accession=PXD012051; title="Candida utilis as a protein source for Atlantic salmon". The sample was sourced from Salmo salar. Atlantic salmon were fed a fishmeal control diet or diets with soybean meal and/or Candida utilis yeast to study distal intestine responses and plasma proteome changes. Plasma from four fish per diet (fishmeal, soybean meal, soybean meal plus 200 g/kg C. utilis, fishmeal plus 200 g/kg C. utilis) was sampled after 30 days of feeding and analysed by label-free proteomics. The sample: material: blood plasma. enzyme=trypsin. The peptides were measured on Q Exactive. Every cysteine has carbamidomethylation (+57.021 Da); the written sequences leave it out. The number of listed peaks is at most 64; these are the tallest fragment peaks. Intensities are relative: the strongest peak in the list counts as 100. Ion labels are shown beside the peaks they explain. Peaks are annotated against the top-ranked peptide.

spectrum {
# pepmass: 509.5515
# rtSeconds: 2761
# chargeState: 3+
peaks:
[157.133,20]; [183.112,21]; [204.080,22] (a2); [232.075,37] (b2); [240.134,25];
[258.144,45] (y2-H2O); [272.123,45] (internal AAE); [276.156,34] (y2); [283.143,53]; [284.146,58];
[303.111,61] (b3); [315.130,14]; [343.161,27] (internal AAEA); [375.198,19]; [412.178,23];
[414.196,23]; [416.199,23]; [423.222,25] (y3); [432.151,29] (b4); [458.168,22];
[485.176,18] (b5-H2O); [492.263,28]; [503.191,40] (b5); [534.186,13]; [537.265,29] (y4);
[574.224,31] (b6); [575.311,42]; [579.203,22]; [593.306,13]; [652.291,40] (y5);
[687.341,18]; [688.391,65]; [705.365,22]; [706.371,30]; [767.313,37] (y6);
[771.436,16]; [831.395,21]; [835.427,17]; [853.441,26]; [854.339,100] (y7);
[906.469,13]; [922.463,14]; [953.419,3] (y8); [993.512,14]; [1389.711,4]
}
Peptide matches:
* CAAEAAVSDDNFEK (very high)
Modifications: only the fixed ones | Precursor mass error: -1.8 ppm | Matched intensity: 48% | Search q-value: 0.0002 | Taxon: Salmo salar | Precursor neutral mass: 1525.633 Da | Cleavage: one end was not made by the enzyme | Residues the ladder does not order: C1-A2, E13-K14